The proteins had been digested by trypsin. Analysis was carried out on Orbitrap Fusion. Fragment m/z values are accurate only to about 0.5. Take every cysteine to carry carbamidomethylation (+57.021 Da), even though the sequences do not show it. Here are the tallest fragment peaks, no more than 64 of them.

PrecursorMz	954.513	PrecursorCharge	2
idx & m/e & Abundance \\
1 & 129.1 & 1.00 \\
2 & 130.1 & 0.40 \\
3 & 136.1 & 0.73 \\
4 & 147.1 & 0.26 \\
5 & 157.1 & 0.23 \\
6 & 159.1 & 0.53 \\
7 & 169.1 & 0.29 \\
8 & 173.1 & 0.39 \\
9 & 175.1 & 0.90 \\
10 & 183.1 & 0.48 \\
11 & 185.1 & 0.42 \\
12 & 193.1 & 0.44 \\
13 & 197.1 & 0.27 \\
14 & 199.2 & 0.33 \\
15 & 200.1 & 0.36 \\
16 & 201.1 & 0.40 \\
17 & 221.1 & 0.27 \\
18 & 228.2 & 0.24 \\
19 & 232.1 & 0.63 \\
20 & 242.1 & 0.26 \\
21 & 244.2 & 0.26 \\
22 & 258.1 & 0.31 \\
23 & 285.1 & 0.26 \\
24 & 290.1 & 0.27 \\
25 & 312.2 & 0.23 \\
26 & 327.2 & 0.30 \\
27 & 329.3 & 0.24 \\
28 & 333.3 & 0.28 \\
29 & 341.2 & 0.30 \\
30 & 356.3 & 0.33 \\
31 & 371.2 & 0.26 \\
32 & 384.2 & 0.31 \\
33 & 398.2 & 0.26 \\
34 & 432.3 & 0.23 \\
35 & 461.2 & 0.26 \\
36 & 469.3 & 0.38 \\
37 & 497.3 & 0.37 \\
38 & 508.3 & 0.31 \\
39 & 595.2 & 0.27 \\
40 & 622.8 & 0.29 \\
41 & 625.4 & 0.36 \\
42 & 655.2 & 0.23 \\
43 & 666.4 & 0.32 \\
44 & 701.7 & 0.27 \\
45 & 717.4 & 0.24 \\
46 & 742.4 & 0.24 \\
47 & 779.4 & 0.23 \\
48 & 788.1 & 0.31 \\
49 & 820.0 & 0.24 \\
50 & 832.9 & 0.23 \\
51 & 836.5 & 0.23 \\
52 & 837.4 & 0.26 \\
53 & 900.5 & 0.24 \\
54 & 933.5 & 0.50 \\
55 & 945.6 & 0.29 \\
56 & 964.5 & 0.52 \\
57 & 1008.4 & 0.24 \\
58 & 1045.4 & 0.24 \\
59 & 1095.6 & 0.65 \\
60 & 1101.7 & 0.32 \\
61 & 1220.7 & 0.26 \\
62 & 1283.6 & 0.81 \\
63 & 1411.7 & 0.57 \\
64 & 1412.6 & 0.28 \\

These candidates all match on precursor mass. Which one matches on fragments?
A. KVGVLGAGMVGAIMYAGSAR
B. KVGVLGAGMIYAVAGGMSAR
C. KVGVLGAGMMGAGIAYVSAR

Selected: C, KVGVLGAGMMGAGIAYVSAR. A count of matched b and y ions gives 12 for A, 11 for B and 17 for C.

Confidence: confident, 99%
What each peak is: Y immonium at 136.1 | y1-H2O at 157.1 | y1 at 175.1 | a2 at 200.1 | b2 at 228.2 | b3 at 285.1 | y3 at 333.3 | b4 at 384.2 | y4 at 432.3 | a5 at 469.3 | b5 at 497.3 | y5 at 595.2 | b7 at 625.4 | y6 at 666.4 | y7 at 779.4 | y8 at 836.5 | precursor-H2O^2 at 945.6 | y10 at 964.5 | y11 at 1095.6 | y13 at 1283.6 | y15 at 1411.7 | y15 iso1 at 1412.6